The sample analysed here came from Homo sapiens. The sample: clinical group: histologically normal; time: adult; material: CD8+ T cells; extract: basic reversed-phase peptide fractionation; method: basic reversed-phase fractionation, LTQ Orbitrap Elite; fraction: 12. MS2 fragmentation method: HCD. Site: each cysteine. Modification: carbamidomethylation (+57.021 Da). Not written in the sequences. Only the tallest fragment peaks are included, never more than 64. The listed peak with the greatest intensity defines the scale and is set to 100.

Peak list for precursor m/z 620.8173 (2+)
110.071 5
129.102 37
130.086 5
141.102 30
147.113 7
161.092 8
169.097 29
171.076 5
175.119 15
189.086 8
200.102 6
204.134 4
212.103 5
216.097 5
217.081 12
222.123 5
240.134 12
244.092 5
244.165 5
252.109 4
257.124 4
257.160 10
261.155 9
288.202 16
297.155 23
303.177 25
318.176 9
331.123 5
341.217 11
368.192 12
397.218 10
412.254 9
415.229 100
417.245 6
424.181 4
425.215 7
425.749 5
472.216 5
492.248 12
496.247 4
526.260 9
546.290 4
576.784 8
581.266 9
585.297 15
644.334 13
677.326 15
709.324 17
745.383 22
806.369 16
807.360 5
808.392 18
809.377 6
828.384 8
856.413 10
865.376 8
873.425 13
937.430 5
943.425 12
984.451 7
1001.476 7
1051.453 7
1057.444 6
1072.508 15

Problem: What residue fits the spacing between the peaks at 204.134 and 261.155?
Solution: Observed 57.021, residue mass 57.021, matched to glycine (G).

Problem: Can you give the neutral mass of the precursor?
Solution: Neutral mass = 2 × (m/z − 1.00728) = 1239.620 Da.

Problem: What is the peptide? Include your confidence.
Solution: APAQQTTQPGGGK
How sure: high, 99%

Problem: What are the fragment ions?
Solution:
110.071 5 ?
129.102 37 y1-H2O
130.086 5 y1-NH3
141.102 30 a2
147.113 7 y1
161.092 8 ?
169.097 29 b2
171.076 5 ?
175.119 15 ?
189.086 8 ?
200.102 6 internal AQ
204.134 4 y2
212.103 5 internal PGG
216.097 5 ?
217.081 12 ?
222.123 5 b3-H2O
240.134 12 b3
244.092 5 ?
244.165 5 ?
252.109 4 ?
257.124 4 internal QQ
257.160 10 ?
261.155 9 y3
288.202 16 ?
297.155 23 internal PAQ
303.177 25 ?
318.176 9 y4
331.123 5 ?
341.217 11 ?
368.192 12 b4
397.218 10 ?
412.254 9 ?
415.229 100 y5
417.245 6 ?
424.181 4 ?
425.215 7 internal PAQQ
425.749 5 ?
472.216 5 ?
492.248 12 y10-H2O²⁺
496.247 4 b5
526.260 9 y6-NH3
546.290 4 ?
576.784 8 y12-NH3²⁺
581.266 9 ?
585.297 15 y12²⁺
644.334 13 y7
677.326 15 ?
709.324 17 ?
745.383 22 y8
806.369 16 ?
807.360 5 ?
808.392 18 b8-H2O
809.377 6 b8-NH3
828.384 8 ?
856.413 10 y9-NH3
865.376 8 ?
873.425 13 ?
937.430 5 ?
943.425 12 ?
984.451 7 ?
1001.476 7 ?
1051.453 7 ?
1057.444 6 ?
1072.508 15 ?

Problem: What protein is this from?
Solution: THUMP domain-containing protein 1 (THUMPD1, Q9NXG2), residues 3 to 15.